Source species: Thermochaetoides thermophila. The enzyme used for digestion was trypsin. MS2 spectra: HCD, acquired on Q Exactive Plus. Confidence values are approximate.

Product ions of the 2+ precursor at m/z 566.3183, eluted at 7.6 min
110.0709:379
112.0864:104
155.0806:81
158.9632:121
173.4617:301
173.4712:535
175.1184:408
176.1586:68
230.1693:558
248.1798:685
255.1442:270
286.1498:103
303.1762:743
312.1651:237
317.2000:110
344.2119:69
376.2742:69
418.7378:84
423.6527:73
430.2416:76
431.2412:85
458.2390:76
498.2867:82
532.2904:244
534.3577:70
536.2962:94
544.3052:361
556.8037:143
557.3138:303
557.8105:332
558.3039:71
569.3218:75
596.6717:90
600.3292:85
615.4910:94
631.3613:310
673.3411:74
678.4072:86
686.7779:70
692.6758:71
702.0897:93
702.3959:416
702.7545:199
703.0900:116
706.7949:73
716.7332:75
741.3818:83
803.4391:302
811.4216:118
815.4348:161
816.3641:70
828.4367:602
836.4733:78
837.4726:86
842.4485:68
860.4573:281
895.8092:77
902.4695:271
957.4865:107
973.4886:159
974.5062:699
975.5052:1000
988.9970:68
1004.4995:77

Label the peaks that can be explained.
y(1) +R at 175.1184 | y(4) +TGP at 430.2416 | y(8) at 815.4348 | b(1) +[+229.1629]-S at 317.2000 | b(2) +N at 431.2412 | b(3) +T at 532.2904 | b(4) +V at 631.3613 | b(5) +A at 702.3959 | b(6) +T at 803.4391 | b(7) +G at 860.4573 | y(2)-17 at 255.1442 | y(3)-17 at 312.1651 | b(7)-18 at 842.4485 | prec-18(2+) at 557.3138 | prec-17(2+) at 557.8105 | immonium R-17 at 112.0864 | tag ion at 230.1693

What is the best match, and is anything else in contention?
- [+229.1629]-SNTVATGPR | 99%

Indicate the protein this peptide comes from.
RNA helicase (CTHT_0023700, G0S512, Chaetomium thermophilum), residues 48 to 56.

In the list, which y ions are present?
y1, y4 and y8.